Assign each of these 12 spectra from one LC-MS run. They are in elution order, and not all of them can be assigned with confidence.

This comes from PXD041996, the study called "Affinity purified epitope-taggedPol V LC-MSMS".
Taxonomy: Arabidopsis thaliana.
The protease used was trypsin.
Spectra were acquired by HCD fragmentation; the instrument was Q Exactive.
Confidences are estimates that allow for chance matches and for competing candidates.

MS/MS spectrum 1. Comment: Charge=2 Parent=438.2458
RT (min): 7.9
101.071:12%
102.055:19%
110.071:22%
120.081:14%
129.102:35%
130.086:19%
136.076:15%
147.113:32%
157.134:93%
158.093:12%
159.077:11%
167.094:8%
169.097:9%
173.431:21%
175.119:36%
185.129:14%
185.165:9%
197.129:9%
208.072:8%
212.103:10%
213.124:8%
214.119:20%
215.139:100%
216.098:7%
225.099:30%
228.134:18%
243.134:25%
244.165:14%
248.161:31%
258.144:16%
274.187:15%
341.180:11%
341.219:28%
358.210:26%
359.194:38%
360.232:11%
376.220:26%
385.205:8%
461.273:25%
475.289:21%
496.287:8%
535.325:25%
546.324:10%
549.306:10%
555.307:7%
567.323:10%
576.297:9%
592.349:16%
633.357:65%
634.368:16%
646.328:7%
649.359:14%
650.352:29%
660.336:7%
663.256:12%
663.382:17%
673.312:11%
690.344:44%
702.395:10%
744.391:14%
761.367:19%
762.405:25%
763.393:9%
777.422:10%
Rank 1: LESAVQTK, almost certain, 99%
Modified residues: none
Calculated monoisotopic mass: 874.4760 Da
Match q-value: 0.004
Fragment matches: 215.139 a2, 633.357 y6, 359.194 y3-NH3, 129.102 y1-H2O, 147.113 y1, 248.161 y2, 358.210 y3-H2O, 376.220 y3, 762.405 y7, 243.134 b2, 475.289 y4, 102.055 imm(E), 130.086 y1-NH3, 258.144 SAV internal, 744.391 y7-H2O, 101.071 imm(Q), 546.324 y5
Likely co-fragmented peptide: VNAGPPPPK (2+), giving 214.119 b2, 244.165 y2, 341.219 y3, 535.325 y5, 592.349 y6, 663.382 y7, 777.422 y8

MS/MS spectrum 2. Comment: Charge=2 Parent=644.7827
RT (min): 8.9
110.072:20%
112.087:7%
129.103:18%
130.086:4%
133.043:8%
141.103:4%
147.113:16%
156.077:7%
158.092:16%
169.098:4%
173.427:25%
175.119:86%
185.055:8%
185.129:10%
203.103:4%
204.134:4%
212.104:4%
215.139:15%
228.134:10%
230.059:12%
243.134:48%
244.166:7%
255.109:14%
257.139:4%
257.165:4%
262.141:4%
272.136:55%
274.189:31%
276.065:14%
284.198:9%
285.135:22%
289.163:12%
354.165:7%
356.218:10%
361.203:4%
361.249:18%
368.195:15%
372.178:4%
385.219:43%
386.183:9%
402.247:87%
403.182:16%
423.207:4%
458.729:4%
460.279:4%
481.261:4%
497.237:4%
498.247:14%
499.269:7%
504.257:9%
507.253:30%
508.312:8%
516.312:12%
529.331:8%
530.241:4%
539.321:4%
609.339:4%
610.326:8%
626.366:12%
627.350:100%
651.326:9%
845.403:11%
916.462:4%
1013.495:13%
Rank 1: C[Carbamidomethyl]DPAGHFYGHK, highly likely, 85%
Modified residues: carbamidomethylation on C1
Calculated monoisotopic mass: 1287.5455 Da
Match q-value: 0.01
Fragment matches: 507.253 y9++, 110.072 imm(H), 129.103 y1-H2O, 147.113 y1, 276.065 b2, 1013.495 y9, 845.403 y7, 651.326 y5, 386.183 y6-NH3++, 504.257 y4, 133.043 a1, 458.729 y8++, 130.086 y1-NH3, 423.207 y7++

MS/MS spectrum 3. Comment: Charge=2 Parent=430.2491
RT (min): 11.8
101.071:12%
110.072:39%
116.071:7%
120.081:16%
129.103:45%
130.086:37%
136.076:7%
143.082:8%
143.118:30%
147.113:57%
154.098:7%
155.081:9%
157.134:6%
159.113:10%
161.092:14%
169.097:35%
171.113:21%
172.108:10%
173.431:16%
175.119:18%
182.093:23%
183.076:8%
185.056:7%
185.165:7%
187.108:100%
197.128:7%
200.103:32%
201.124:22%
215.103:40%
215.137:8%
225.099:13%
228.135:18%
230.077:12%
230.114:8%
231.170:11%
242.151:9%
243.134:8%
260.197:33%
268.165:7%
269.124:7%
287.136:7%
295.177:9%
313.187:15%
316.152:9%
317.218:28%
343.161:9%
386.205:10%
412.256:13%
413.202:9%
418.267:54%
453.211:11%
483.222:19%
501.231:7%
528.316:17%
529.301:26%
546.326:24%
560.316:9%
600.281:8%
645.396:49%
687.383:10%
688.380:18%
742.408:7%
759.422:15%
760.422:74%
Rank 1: VDVQTGIK, almost certain, 99%
Modified residues: none
Calculated monoisotopic mass: 858.4811 Da
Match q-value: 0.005
Fragment matches: 187.108 a2, 760.422 y7, 147.113 y1, 418.267 y4, 645.396 y6, 129.103 y1-H2O, 215.103 b2, 130.086 y1-NH3, 260.197 y2, 143.118 GI-CO internal, 317.218 y3, 529.301 y5-NH3, 546.326 y5, 201.124 y4-NH3++, 171.113 GI internal, 228.135 VQ internal, 528.316 y5-H2O, 101.071 imm(Q), 386.205 VQTG internal, 343.161 DVQ internal, 230.114 QT internal, 742.408 y7-H2O, 287.136 QTG internal, 269.124 QTG-H2O internal

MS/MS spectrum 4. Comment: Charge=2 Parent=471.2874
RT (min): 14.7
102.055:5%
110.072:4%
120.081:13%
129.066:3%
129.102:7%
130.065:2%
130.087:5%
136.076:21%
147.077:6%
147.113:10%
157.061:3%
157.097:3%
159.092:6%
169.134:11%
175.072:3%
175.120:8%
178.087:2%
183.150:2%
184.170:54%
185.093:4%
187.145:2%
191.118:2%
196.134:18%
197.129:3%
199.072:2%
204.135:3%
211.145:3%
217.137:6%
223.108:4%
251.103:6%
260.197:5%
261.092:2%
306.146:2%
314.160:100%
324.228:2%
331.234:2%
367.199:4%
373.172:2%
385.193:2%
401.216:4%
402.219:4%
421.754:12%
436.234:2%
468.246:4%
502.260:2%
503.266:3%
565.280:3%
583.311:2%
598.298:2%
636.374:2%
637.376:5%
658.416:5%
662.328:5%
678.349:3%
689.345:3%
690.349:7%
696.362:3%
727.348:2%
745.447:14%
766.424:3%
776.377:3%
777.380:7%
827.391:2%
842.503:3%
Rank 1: VPSSTPLIK, more likely than not, 75%
Fragment matches: 745.447 y7, 421.754 y8++, 169.134 a2, 147.113 y1, 129.102 y1-H2O, 658.416 y6, 130.087 y1-NH3, 260.197 y2, 842.503 y8, 197.129 b2

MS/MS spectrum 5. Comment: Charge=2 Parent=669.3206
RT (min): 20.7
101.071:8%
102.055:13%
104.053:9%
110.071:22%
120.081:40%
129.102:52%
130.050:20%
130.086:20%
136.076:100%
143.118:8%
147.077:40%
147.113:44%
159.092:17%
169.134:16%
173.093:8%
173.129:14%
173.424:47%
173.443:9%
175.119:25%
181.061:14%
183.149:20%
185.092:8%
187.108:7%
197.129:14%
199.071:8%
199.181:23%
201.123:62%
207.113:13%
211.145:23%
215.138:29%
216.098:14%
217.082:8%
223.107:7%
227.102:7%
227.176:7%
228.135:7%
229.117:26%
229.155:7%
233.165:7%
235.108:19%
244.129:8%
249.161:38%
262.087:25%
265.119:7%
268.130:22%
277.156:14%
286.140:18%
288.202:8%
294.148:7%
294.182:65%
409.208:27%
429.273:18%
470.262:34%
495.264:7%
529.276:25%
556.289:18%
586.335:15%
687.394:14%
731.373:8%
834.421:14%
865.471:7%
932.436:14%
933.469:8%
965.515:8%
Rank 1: none found

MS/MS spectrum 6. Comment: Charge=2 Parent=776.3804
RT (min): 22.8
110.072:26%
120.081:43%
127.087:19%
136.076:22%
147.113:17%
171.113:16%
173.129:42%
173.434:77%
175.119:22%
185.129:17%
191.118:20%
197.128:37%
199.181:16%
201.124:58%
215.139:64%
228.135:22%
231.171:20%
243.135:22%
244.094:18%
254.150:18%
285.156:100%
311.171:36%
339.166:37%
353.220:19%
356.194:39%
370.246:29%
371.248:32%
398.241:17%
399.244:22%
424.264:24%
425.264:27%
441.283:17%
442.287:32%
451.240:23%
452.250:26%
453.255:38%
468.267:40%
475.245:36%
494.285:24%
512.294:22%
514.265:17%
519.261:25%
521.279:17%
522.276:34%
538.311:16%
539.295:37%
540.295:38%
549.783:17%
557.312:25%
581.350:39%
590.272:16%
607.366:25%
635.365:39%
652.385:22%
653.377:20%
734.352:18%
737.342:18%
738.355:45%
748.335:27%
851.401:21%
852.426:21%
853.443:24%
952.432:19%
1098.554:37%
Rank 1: unassigned

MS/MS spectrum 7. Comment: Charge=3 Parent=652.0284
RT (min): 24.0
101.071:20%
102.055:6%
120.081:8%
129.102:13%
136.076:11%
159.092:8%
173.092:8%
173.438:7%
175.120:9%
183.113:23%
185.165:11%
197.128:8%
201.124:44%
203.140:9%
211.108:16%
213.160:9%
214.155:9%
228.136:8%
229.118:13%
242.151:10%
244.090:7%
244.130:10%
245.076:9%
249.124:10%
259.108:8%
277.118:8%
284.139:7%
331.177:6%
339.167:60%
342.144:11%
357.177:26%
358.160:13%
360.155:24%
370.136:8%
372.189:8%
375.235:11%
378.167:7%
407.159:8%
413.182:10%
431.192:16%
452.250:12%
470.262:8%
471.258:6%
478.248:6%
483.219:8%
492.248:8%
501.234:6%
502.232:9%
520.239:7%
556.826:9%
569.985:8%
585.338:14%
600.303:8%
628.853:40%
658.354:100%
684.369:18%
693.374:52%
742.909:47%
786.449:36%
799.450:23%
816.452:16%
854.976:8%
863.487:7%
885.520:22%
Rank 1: unidentified

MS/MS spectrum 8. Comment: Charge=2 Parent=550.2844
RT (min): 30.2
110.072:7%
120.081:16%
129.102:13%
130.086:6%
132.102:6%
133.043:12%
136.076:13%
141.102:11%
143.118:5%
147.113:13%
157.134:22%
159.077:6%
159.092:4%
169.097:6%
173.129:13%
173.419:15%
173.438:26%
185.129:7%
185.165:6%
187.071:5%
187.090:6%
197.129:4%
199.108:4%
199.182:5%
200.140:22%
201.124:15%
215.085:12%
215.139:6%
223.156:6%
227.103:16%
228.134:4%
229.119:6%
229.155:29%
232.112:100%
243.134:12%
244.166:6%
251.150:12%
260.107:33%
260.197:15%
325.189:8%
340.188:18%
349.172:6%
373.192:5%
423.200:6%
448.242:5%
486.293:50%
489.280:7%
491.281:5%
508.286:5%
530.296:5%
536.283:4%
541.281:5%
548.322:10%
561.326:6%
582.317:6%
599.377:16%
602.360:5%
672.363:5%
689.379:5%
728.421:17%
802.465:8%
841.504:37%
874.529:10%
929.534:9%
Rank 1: unassigned

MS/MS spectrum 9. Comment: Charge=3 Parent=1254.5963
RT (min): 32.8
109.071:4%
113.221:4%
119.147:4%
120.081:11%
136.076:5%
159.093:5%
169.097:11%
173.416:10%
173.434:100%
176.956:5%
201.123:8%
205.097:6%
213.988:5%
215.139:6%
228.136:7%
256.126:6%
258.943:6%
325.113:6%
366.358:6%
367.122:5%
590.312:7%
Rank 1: none found

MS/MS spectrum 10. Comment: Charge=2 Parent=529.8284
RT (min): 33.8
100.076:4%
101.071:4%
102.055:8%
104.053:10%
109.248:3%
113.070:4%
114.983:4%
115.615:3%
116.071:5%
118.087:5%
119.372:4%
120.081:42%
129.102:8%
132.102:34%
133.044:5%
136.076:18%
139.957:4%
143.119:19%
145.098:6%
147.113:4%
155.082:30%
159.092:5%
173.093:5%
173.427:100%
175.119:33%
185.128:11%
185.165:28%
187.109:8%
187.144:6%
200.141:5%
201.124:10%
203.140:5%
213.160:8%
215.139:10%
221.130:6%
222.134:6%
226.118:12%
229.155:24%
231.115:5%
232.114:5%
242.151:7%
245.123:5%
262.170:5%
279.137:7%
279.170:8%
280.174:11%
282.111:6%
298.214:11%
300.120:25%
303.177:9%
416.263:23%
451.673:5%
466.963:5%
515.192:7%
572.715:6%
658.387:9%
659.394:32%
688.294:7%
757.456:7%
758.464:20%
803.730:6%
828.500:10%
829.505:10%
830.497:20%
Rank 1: unassigned

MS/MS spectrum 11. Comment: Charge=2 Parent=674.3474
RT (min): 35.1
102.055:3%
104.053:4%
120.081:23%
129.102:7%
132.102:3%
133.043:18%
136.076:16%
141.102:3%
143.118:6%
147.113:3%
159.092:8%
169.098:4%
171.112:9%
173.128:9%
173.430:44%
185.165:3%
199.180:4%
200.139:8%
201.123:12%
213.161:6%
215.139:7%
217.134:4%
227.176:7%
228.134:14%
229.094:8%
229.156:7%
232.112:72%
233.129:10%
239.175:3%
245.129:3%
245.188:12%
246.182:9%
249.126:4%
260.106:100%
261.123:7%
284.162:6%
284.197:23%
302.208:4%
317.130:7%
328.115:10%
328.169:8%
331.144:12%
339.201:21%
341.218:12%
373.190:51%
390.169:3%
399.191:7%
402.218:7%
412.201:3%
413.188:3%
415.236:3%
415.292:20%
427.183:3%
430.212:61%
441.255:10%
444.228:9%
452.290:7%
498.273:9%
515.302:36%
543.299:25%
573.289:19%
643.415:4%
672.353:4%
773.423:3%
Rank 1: unidentified

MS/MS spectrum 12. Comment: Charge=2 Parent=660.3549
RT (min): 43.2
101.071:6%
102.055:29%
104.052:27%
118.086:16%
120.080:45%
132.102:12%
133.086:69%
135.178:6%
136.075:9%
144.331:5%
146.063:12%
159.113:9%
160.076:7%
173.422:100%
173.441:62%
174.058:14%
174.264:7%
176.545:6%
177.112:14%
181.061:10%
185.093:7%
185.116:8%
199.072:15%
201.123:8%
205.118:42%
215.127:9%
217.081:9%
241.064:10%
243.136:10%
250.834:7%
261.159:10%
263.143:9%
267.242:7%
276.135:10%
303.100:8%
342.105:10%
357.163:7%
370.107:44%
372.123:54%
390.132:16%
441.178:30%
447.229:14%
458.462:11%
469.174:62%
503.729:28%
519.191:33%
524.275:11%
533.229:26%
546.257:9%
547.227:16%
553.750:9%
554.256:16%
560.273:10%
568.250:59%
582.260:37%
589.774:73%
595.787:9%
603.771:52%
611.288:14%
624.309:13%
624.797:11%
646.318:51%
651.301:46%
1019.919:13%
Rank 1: no peptide assigned